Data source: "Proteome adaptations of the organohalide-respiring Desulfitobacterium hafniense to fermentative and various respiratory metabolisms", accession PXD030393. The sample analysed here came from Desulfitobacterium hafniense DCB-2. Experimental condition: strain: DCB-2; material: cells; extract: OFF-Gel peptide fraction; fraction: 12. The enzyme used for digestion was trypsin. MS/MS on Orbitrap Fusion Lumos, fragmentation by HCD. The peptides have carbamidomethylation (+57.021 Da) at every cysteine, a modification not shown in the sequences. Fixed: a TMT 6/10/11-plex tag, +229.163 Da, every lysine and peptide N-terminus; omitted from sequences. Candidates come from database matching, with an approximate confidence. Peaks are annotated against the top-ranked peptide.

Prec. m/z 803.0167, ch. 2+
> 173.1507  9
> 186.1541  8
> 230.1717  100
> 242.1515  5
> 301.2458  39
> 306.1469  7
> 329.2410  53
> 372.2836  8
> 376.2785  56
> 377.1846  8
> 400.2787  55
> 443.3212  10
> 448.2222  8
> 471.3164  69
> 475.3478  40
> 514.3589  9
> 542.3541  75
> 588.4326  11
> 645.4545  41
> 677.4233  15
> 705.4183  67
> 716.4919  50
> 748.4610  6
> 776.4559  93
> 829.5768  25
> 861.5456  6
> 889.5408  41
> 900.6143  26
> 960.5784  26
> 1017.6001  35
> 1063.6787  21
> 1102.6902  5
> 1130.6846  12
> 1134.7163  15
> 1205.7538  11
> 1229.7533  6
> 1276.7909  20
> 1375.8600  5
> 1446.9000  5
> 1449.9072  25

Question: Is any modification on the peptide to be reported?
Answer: No reportable modification.

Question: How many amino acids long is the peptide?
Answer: A total of 12 residues.

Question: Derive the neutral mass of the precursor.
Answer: Evaluating 2 × (m/z − 1.00728) gives 1604.019 Da.

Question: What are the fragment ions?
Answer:
ion	m/z
y_1 +K	376.2785
y_2 +V	475.3478
y_3 +I	588.4326
y_4 +G	645.4545
y_5 +A	716.4919
y_6 +I	829.5768
y_7 +A	900.6143
y_8 +Y	1063.6787
y_9 +A	1134.7163
y_10 +A	1205.7538
y_11 +A	1276.7909
b_1 +V	329.2410
b_2 +A	400.2787
b_3 +A	471.3164
b_4 +A	542.3541
b_5 +Y	705.4183
b_6 +A	776.4559
b_7 +I	889.5408
b_8 +A	960.5784
b_9 +G	1017.6001
b_10 +I	1130.6846
b_11 +V	1229.7533
a_1	301.2458
a_2	372.2836
a_3	443.3212
a_4	514.3589
a_5	677.4233
a_6	748.4610
a_7	861.5456
a_10	1102.6902
internal-IAG	242.1515
internal-AAY	306.1469
internal-AAAY	377.1846
cleaved tag	230.1717

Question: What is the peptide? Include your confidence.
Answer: VAAAYAIAGIVK (very high, 99%)

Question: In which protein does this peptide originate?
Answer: Malate dehydrogenase (Oxaloacetate-decarboxylating) (NADP(+)) (Dhaf_3085, B8G047), residues 349 to 360.

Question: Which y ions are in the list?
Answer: y1, y2, y3, y4, y5, y6, y7, y8, y9, y10 and y11.

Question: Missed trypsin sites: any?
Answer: Zero missed sites.

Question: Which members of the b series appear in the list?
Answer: b1, b2, b3, b4, b5, b6, b7, b8, b9, b10 and b11.